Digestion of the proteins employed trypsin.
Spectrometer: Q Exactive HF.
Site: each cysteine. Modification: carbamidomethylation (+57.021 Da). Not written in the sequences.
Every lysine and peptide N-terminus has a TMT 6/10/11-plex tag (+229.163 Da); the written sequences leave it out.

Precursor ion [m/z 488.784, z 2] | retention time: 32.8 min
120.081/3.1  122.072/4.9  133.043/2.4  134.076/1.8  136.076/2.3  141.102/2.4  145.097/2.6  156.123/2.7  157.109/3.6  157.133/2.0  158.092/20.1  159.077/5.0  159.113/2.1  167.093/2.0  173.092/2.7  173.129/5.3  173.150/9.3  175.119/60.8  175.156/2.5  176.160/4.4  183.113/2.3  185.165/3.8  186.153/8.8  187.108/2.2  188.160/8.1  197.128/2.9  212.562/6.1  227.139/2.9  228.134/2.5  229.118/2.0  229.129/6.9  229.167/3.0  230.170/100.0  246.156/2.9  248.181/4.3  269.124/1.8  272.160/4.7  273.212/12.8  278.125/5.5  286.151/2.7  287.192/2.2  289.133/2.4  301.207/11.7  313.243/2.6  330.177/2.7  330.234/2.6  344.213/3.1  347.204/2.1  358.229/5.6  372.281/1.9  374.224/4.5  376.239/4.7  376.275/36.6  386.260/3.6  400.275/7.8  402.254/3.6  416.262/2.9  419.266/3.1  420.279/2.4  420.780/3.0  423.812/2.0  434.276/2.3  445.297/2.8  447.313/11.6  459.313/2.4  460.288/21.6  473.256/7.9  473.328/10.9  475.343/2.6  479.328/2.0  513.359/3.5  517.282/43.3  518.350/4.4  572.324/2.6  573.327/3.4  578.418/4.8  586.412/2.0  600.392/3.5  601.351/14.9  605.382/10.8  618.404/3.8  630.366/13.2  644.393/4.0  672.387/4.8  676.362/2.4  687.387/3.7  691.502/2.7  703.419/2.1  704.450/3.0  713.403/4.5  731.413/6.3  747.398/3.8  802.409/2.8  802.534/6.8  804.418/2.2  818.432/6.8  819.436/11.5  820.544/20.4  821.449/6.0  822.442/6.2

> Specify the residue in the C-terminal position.
R, arginine.

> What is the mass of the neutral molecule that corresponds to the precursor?
That works out to 975.553 Da: (m/z − 1.00728) × 2.

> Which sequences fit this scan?
ATDLTAR - 0.98

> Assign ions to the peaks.
157.109 y1-H2O | 158.092 y1-NH3 | 175.119 y1 | 229.129 y2-NH3 | 230.170 cleaved tag | 246.156 y2 | 273.212 a1 | 301.207 b1 | 330.177 y3-NH3 | 347.204 y3 | 402.254 b2 | 460.288 y4 | 517.282 b3 | 630.366 b4 | 676.362 y6 | 703.419 a5 | 713.403 b5-H2O | 731.413 b5

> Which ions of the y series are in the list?
y1, y2, y3, y4 and y6.